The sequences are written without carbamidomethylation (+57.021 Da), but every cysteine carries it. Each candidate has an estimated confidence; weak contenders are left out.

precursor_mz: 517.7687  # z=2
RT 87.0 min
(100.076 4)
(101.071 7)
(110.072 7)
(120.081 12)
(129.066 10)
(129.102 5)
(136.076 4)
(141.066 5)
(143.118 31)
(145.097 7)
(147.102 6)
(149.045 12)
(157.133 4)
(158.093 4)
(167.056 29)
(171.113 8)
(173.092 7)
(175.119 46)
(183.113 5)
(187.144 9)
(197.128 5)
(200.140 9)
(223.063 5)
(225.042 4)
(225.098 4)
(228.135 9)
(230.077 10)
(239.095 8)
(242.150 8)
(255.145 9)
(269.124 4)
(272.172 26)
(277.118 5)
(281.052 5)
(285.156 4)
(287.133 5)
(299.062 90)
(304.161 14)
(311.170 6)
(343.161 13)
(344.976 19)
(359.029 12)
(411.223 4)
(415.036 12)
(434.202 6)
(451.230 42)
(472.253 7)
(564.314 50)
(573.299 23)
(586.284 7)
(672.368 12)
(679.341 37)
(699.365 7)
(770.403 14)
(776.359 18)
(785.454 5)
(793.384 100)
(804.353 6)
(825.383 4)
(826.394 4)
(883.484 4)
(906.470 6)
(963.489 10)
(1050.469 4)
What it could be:
#1 AGINDLFER | very strong, 99%
Modifications: none
Theoretical neutral mass: 1033.5193 Da
Mass error: +3.5 ppm
Matched intensity: 53%
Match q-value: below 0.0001
Protein match: Outer dynein arm protein 1 (ODA1, A8JF70)
Taxon: Chlamydomonas reinhardtii
Labelled peaks:
ion	m/z
y6	793.384
y4	564.314
y1	175.119
y3	451.230
y5	679.341
internal GI-CO	143.118
y6-NH3	776.359
y2	304.161
internal IND	343.161
imm F	120.081
b2	129.066
internal ND	230.077
y8	963.489
internal IN-CO	200.140
internal IN	228.135
internal GI	171.113
b3	242.150
a2	101.071
y3-NH3	434.202
y7	906.470
internal FE	277.118
y2-NH3	287.133
y1-NH3	158.093
internal GIN	285.156

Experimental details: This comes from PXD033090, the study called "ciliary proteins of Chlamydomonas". This one is from Chlamydomonas reinhardtii. Sample conditions: strain: 21gr (CC-1690, mt+); genotype: wild type; material: cilia. Proteins were proteolysed with trypsin. Instrument: Q Exactive HF (fragmentation by HCD).